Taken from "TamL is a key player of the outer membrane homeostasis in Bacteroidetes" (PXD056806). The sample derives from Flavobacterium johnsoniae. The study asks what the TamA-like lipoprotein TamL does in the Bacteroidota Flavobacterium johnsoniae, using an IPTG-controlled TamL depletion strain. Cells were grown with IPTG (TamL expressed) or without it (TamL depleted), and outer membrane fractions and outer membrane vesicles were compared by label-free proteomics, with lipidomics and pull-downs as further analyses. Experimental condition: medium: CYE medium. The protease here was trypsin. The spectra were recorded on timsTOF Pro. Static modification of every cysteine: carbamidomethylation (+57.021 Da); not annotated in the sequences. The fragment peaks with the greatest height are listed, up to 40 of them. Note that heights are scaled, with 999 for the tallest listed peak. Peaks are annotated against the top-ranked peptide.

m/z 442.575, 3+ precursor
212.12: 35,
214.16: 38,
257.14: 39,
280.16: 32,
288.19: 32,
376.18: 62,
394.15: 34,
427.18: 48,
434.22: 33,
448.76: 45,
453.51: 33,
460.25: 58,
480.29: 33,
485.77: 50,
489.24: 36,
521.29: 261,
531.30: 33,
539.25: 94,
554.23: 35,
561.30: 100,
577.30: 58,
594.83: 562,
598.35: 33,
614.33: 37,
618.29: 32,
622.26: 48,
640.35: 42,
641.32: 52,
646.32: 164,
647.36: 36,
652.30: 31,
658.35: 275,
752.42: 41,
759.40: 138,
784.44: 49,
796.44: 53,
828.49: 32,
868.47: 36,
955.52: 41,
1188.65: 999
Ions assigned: 257.14 (a2), 460.25 (y4), 485.77 (y9^2), 521.29 (y10^2), 561.30 (y5), 594.83 (y11^2), 641.32 (y6-NH3), 658.35 (y6), 796.44 (y7-H2O), 1188.65 (y11)
Peptide matches:
1. HFAGVRPTVADR (confidence 0.99)
Mods: none
Chemical formula: C58H92N20O16
Cleavages seen: 6 of 11
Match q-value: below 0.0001
From protein: Glycine/D-amino acid oxidase (SAMN05444388_10138, A0A1M5FPL2)
Stretches of unproven order: G4-R6, V9-R12